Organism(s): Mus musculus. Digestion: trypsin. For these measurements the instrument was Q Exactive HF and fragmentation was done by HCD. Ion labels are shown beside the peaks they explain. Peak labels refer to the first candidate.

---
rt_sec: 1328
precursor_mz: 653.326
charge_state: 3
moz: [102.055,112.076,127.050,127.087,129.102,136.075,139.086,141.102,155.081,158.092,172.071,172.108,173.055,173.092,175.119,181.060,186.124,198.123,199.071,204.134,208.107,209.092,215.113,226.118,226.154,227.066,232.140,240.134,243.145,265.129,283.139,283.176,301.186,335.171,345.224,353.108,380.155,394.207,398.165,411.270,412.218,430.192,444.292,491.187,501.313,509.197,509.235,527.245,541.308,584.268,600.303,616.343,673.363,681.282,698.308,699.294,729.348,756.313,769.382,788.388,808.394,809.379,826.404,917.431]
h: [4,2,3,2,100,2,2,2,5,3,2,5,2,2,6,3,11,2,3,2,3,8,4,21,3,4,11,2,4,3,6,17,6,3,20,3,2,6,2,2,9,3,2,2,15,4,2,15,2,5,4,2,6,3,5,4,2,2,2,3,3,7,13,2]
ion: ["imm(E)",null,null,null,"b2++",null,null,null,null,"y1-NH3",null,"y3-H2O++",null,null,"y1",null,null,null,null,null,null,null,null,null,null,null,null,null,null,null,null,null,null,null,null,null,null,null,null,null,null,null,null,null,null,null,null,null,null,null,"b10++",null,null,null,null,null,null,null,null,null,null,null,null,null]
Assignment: KKEEEIDIDVDDPAVSR (about even, 60%)
Measured neutral mass: 1956.956 Da